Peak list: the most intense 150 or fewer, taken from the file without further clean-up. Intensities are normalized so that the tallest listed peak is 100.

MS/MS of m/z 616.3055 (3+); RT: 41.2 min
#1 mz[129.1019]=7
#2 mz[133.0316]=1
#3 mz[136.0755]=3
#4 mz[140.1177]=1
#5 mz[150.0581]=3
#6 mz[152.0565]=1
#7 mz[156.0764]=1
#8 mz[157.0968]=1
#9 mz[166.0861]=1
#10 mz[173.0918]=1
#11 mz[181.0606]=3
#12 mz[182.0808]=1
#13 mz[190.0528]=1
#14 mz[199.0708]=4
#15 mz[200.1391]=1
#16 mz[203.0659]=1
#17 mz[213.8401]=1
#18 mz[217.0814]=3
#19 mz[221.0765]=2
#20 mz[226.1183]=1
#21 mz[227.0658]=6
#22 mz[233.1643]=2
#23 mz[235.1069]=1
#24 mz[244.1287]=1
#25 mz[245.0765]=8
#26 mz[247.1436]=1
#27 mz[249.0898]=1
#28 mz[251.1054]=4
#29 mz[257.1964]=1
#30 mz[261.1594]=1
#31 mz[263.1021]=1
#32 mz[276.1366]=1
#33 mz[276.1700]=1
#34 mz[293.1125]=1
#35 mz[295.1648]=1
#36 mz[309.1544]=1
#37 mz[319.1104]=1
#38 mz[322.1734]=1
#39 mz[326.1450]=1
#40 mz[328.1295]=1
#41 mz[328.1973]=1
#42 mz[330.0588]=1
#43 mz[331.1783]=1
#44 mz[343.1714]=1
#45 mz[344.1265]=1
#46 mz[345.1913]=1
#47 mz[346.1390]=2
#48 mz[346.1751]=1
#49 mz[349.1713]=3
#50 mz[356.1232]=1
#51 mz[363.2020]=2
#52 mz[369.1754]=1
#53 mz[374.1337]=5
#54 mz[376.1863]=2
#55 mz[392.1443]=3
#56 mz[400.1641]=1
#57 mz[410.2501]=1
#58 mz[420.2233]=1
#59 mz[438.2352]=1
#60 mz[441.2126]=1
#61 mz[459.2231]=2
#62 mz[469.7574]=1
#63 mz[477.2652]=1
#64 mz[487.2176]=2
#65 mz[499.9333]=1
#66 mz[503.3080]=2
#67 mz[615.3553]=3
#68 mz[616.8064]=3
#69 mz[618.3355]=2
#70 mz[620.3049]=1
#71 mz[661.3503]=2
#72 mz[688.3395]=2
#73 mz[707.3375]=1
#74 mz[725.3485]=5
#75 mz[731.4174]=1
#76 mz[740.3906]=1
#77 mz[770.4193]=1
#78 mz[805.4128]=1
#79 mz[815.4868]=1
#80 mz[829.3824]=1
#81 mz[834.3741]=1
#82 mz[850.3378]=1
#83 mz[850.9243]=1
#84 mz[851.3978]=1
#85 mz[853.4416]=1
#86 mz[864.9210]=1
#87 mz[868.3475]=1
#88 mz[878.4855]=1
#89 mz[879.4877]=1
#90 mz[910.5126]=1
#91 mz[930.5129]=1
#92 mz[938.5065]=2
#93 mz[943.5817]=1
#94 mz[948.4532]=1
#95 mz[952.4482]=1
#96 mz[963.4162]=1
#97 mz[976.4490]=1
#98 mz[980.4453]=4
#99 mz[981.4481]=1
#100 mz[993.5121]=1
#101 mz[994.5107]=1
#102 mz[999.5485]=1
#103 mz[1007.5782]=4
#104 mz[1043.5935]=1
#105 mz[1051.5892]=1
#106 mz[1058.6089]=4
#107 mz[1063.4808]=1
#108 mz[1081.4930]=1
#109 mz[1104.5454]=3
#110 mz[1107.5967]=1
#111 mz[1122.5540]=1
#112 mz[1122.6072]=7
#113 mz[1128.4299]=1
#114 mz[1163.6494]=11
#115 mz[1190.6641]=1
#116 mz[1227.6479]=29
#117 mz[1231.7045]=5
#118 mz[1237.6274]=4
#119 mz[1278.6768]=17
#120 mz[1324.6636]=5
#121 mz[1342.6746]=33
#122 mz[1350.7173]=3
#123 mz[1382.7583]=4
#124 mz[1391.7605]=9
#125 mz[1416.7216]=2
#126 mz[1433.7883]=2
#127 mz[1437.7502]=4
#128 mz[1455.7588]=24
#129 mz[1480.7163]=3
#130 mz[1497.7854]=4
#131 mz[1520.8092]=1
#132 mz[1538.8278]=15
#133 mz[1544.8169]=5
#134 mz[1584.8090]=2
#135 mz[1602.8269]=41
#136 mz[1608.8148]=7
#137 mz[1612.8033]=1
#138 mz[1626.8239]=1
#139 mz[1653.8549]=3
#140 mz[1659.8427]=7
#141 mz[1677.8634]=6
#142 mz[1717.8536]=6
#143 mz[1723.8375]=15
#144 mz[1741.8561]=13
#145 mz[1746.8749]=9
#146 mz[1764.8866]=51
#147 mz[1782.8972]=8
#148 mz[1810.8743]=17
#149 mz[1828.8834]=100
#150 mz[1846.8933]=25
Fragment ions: y3-H2O++ (166.09), y2-H2O (203.07), a2 (217.08), y2 (221.08), b2-H2O (227.07), b2 (245.08), internal-DAR (343.17), y3 (349.17), b3-H2O (374.13), internal-DFL (376.19), b3 (392.14), y4 (477.27), b4-H2O (487.22), internal-ARFK (503.31), y6-CH4SO (661.35), y6-H2O (707.34), y6 (725.35), b7-H2O (829.38), y14-NH3++ (850.92), y7 (853.44), b8-H2O (976.45), b9-H2O (1104.55), b9 (1122.55), y10-CH4SO (1163.65), y10 (1227.65), y11-CH4SO (1278.68), y11-H2O (1324.66), y11 (1342.67), y12-CH4SO (1391.76), y12-H2O (1437.75), y12 (1455.76), b12-H2O (1480.72), y13-CH4SO (1538.83), y13-H2O (1584.81), y13 (1602.83), b13-H2O (1608.81), b13 (1626.82), y14-CH4SO (1653.85), b14-CH4SO (1677.86), y14 (1717.85), b14-H2O (1723.84), b14 (1741.86), precursor (1846.89)
Sequence: EDFLDARFKTM[+15.9949]KKDS (almost certain)
Modified residues: oxidation on M11 | Monoisotopic mass: 1845.8931 Da | Precursor error: +0.8 ppm | Bonds covered: 11 of 14 | Observed mass: 1845.895 Da | Order not fixed by the main ion series: A6-F8, T10-M11

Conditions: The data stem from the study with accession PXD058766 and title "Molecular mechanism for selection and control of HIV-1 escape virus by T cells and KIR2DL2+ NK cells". Species listed for the study: Homo sapiens and Human immunodeficiency virus 1. Sample details: strain: CD4.221-C*12:02; material: B lymphoblastoid cells; treatment: HIV-1 NL4-3 infection; genotype: virus wild type; time: 3 days post infection; extract: HLA class I peptides (W6/32 immunoprecipitation); fraction: odd fraction pool. The samples were not digested with a protease. Instrument: Q Exactive HF.